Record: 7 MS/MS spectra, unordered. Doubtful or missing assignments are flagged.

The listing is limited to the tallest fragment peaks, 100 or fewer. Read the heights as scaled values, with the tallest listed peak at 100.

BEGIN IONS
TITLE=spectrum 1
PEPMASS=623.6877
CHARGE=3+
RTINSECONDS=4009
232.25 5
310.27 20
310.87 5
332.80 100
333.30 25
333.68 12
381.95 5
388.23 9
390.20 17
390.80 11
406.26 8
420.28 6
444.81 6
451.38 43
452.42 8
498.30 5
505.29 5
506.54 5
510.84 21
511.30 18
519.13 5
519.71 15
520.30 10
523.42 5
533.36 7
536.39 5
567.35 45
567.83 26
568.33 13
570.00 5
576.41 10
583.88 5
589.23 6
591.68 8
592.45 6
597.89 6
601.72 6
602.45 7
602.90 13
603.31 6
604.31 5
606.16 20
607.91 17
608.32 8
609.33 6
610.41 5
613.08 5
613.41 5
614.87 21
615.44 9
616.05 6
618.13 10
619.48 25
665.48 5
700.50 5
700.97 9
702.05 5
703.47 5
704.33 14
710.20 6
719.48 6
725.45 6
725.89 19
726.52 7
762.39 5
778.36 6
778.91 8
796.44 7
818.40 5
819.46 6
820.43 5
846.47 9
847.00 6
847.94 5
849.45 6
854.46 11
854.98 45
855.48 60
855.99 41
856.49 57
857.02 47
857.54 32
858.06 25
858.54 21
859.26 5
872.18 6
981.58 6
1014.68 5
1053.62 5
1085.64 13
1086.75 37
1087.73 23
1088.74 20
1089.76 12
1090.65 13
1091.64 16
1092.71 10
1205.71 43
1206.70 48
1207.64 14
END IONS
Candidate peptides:
* [+304.2071]-DAAAALAAMN[+0.9840]GRK[+304.2071] (prob. 85%)
Elemental formula: C67[13C]14H139N19[15N]4O24S; Calculated monoisotopic mass: 1868.0435 Da; Error: -1.2 ppm; Explained intensity: 20%; Protein match: Nucleolysin TIAR (TIAL1, Q01085); Protein positions: 60-72
Peak annotations: y1 +K[+304.2071] = 451.38 | y3++ +GR = 332.80 | y4++ +N[+0.9840] = 390.20 | y6 +AM = 981.58 | y12++ = 725.89 | b1 +[+304.2071]-D = 420.28 | b5 = 704.33 | b7++ +LA = 444.81 | b9 +AM = 1090.65 | b10 +N[+0.9840] = 1205.71 | b4-H2O = 615.44 | b12-H2O++ = 700.97 | y1 M+1 = 452.42

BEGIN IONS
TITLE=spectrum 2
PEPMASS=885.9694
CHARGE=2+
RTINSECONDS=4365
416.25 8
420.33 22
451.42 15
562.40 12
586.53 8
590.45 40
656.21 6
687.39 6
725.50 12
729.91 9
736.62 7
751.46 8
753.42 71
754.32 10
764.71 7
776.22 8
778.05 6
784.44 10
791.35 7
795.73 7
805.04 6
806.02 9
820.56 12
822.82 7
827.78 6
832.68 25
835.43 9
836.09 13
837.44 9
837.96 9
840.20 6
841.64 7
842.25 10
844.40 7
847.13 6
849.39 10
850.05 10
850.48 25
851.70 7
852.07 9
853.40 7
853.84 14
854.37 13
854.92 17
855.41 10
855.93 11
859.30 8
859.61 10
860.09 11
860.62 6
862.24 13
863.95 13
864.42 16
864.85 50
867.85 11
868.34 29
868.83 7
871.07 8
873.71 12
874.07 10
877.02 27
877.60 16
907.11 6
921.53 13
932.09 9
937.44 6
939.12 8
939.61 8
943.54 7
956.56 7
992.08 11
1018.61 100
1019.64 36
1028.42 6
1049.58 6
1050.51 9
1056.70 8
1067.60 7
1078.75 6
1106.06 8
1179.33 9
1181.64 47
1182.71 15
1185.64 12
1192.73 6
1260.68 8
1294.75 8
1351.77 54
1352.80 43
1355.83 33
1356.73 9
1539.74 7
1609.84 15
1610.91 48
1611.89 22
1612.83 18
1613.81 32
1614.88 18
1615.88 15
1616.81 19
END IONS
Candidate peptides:
* [+304.2071]-N[+0.9840]GLYPAYTGLPGSR (prob. 99%)
Elemental formula: C74[13C]7H124N18[15N]2O24; Calculated monoisotopic mass: 1769.9273 Da; Error: -1.7 ppm; Explained intensity: 42%; Protein match: Protein HEG homolog 1 (HEG1, Q9ULI3); Protein positions: 1344-1357
Peak annotations: y4 = 416.25 | y6 +GL = 586.53 | y7 +T = 687.39 | y10 +PAY = 1018.61 | y11 +Y = 1181.64 | y12 +L = 1294.75 | y13 +G = 1351.77 | b1 +[+304.2071]-N[+0.9840] = 420.33 | b3 +GL = 590.45 | b4 +Y = 753.42 | b8 = 1185.64 | b10 +GL = 1355.83 | b7-NH3 = 1067.60 | a3 = 562.40 | a4 = 725.50 | a7 = 1056.70 | b5 or y8 = 850.48 | b6 or y9 = 921.53 | parent-H2O++ = 877.02 | b4 M+1 = 754.32 | y10 M+1 = 1019.64 | y11 M+1 = 1182.71 | y13 M+1 = 1352.80 | b10 M+1 = 1356.73

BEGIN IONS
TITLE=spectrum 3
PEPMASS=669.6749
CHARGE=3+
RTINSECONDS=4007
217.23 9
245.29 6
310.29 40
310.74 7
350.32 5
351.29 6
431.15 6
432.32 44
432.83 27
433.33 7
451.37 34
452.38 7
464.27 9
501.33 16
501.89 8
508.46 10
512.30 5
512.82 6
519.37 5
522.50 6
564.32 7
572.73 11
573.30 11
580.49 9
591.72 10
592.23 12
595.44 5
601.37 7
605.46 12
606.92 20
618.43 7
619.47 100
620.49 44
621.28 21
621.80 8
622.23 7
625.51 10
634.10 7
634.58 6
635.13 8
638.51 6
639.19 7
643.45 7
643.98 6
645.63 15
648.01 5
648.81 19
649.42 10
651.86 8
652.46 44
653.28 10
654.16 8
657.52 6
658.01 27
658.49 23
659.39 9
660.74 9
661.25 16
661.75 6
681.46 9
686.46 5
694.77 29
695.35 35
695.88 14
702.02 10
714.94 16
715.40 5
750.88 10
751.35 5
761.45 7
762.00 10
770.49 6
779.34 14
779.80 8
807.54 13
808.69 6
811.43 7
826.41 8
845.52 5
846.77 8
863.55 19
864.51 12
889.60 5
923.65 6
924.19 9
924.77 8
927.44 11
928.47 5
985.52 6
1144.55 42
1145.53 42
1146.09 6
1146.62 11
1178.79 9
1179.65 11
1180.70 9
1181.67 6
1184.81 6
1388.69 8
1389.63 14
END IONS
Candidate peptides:
* [+304.2071]-EN[+0.9840]GGYTGC[+57.0215]PFPAK[+304.2071] (prob. 80%)
Peak annotations: y1 +K[+304.2071] = 451.37 | y2 +A = 522.50 | y3 +P = 619.47 | y3++ = 310.29 | y5 +PF = 863.55 | y5++ = 432.32 | y6++ +C[+57.0215] = 512.30 | y8++ +TG = 591.72 | b5 = 826.41 | b6 +T = 927.44 | b6++ = 464.27 | b8 +GC[+57.0215] = 1144.55 | b8++ = 572.73 | b10 +PF = 1388.69 | b10++ = 694.77 | y5-H2O = 845.52 | y1 M+1 = 452.38 | y3 M+1 = 620.49 | y5 M+1 = 864.51 | b6 M+1 = 928.47

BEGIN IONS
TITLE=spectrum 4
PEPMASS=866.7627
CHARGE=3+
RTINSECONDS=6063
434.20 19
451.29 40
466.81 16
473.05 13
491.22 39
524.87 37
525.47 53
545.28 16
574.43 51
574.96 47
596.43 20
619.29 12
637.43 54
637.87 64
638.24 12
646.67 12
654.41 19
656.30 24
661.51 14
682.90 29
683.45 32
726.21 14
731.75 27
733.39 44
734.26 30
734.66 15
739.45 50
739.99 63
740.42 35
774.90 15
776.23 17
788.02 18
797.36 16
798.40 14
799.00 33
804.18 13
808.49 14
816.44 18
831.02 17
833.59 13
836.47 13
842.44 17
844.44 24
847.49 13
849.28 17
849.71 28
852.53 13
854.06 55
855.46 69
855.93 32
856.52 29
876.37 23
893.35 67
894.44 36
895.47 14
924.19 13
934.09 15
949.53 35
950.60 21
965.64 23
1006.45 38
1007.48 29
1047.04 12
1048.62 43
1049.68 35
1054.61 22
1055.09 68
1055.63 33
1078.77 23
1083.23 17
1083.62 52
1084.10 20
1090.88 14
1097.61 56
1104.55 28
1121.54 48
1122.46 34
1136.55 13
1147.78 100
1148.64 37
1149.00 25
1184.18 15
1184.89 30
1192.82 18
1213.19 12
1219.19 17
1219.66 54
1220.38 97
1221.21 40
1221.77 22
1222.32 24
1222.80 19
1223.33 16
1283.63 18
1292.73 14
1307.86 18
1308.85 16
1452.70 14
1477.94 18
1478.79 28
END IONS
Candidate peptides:
* [+304.2071]-ITSLTEVVC[+57.0215]GLDLC[+57.0215]NQGN[+0.9840]SGR (prob. 95%)
Elemental formula: C100[13C]7H181N29[15N]2O39S2; Calculated monoisotopic mass: 2597.2750 Da; Error: -3.4 ppm; Explained intensity: 29%; Protein match: Urokinase plasminogen activator surface receptor (PLAUR, Q03405); Protein positions: 85-105
Peak annotations: y4 = 434.20 | y5 +G = 491.22 | y6 +Q = 619.29 | y7 +N = 733.39 | y8 +C[+57.0215] = 893.35 | y9 +L = 1006.45 | y10 +D = 1121.54 | b6 = 949.53 | b7 +V = 1048.62 | b8 +V = 1147.78 | b9 +C[+57.0215] = 1307.86 | b10++ +G = 682.90 | b11++ +L = 739.45 | b16++ = 1054.61 | b17++ +G = 1083.23 | b19++ +N[+0.9840]S = 1184.18 | y8-NH3 = 876.37 | y8 M+1 = 894.44 | b6 M+1 = 950.60 | y9 M+1 = 1007.48 | b7 M+1 = 1049.68 | y10 M+1 = 1122.46 | b8 M+1 = 1148.64 | b9 M+1 = 1308.85

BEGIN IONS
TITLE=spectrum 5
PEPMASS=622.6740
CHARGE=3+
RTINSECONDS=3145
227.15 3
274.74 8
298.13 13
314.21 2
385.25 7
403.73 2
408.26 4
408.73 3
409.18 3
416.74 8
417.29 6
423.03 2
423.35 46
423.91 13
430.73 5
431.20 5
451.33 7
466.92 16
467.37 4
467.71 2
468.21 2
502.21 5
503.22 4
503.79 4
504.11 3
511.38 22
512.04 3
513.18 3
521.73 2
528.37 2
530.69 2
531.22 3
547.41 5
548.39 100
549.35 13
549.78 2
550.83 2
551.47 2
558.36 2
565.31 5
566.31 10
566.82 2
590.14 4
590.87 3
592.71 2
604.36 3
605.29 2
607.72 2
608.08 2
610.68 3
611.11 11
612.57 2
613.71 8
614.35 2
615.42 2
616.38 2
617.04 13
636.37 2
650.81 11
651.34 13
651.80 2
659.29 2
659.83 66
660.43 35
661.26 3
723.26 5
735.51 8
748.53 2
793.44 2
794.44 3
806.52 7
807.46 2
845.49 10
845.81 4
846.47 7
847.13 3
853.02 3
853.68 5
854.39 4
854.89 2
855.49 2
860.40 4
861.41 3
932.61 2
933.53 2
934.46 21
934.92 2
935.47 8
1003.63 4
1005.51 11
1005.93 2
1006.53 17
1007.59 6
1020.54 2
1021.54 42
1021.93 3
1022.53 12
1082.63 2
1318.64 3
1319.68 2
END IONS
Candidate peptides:
* [+304.2071]-N[+0.9840]TDVAQSPEAPK[+304.2071] (prob. 95%)
Elemental formula: C68[13C]14H134N16[15N]4O28; Calculated monoisotopic mass: 1865.0028 Da; Error: -1.4 ppm; Explained intensity: 54%; Protein match: Ribosome-binding protein 1 (RRBP1, Q9P2E9); Protein positions: 609-620
Peak annotations: y1 +K[+304.2071] = 451.33 | y2 +P = 548.39 | y2++ = 274.74 | y5 +PEA = 845.49 | y5++ = 423.35 | y6 +S = 932.61 | y6++ = 466.92 | y8++ +AQ = 566.31 | b3 +[+304.2071]-N[+0.9840]TD = 636.37 | b4 +V = 735.51 | b5 +A = 806.52 | b6 +Q = 934.46 | b7 +S = 1021.54 | b7++ = 511.38 | b10 +PEA = 1318.64 | b10++ = 659.83 | b10-H2O++ = 650.81 | parent-H2O+++ = 617.04 | y2 M+1 = 549.35 | b5 M+1 = 807.46 | b10 M+1 = 1319.68

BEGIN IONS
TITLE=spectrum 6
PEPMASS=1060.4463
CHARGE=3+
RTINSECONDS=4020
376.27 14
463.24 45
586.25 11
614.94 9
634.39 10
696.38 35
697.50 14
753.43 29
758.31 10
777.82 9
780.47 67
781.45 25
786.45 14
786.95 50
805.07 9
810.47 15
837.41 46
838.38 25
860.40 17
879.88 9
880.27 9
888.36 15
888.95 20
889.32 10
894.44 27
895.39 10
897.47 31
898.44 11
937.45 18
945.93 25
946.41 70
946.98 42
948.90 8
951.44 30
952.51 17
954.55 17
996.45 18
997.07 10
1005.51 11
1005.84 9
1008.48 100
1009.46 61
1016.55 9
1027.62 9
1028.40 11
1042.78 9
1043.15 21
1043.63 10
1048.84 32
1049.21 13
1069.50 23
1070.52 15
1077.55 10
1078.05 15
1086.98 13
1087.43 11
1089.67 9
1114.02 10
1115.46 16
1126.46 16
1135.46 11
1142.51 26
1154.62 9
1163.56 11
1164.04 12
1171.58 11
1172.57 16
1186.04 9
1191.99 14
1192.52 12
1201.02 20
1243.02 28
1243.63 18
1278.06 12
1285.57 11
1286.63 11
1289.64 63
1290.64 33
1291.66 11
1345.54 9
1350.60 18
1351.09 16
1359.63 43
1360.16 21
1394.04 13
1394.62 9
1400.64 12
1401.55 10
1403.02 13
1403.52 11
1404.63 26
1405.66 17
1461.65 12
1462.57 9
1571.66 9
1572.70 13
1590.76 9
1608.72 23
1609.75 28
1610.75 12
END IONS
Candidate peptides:
* [+304.2071]-GGGGYGGSGDGYN[+0.9840]GFGNDGGYGGGGPGYSGGSR (prob. 85%)
Elemental formula: C127[13C]7H184N38[15N]2O51; Calculated monoisotopic mass: 3178.3210 Da; Error: -1.2 ppm; Explained intensity: 54%; Protein match: Heterogeneous nuclear ribonucleoprotein A1 (HNRNPA1, P09651); Protein positions: 233-265
Peak annotations: y4 = 376.27 | y5 +S = 463.24 | y8 +PGY = 780.47 | y9 +G = 837.41 | y10 +G = 894.44 | y11 +G = 951.44 | y12 +G = 1008.48 | y13 +Y = 1171.58 | y13++ = 586.25 | y14++ +G = 614.94 | y15 +G = 1285.57 | y16 +D = 1400.64 | y17++ +N = 758.31 | y18 +G = 1571.66 | y18++ = 786.45 | y20++ +GF = 888.36 | y21++ +N[+0.9840] = 945.93 | y22++ +Y = 1027.62 | b5 = 696.38 | b6 +G = 753.43 | b7 +G = 810.47 | b8 +S = 897.47 | b9 +G = 954.55 | b10 +D = 1069.50 | b11 +G = 1126.46 | b12 +Y = 1289.64 | b13 +N[+0.9840] = 1404.63 | b14 +G = 1461.65 | b15 +F = 1608.72 | b15-H2O = 1590.76 | b5 M+1 = 697.50 | y8 M+1 = 781.45 | y9 M+1 = 838.38 | y10 M+1 = 895.39 | b8 M+1 = 898.44 | y11 M+1 = 952.51 | y12 M+1 = 1009.46 | b10 M+1 = 1070.52 | y15 M+1 = 1286.63 | b12 M+1 = 1290.64 | y16 M+1 = 1401.55 | b13 M+1 = 1405.66 | b14 M+1 = 1462.57 | b15 M+1 = 1609.75

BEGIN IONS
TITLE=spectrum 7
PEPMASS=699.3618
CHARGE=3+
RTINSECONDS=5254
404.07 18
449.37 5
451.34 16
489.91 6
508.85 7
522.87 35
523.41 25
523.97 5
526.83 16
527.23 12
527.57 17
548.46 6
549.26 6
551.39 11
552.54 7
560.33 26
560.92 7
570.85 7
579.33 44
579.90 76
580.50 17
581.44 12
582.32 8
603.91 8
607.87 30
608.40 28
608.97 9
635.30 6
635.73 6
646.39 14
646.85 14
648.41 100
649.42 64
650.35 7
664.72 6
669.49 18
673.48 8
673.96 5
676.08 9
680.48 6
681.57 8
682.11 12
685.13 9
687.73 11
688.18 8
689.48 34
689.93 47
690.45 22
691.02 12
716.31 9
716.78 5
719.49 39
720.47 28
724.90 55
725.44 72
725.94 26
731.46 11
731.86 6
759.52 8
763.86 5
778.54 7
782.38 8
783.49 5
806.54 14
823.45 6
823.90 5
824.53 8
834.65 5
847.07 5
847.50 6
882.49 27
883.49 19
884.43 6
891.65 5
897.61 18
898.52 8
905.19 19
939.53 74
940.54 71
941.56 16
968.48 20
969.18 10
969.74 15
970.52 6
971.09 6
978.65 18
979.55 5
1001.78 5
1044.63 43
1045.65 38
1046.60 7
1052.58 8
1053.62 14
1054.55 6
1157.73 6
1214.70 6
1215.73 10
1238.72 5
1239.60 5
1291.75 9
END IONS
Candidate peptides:
* [+304.2071]-YLN[+0.9840]SGGFIGYAPYVNR (prob. 90%)
Elemental formula: C92[13C]7H143N21[15N]2O27; Calculated monoisotopic mass: 2095.0699 Da; Error: -3.0 ppm; Explained intensity: 34%; Protein match: Procollagen-lysine,2-oxoglutarate 5-dioxygenase 2 (PLOD2, O00469); Protein positions: 163-178
Peak annotations: y4 = 551.39 | y5 +P = 648.41 | y6 +A = 719.49 | y7 +Y = 882.49 | y8 +G = 939.53 | y9 +I = 1052.58 | y9++ = 526.83 | b6 = 897.61 | b7 +F = 1044.63 | b7++ = 522.87 | b8 +I = 1157.73 | b8++ = 579.33 | b9 +G = 1214.70 | b9++ = 607.87 | b10++ +Y = 689.48 | b11++ +A = 724.90 | b5-NH3 = 823.45 | y7 M+1 = 883.49 | b6 M+1 = 898.52

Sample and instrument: The sample is from Homo sapiens. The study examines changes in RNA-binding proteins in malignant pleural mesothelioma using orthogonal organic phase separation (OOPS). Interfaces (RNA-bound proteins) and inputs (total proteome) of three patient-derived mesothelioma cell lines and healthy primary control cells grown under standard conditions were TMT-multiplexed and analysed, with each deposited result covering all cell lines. Digestion enzyme: trypsin. Acquisition details: instrument Orbitrap Fusion Lumos, fragmentation CID. Fragments were measured at unit resolution, so match them within 0.5 m/z.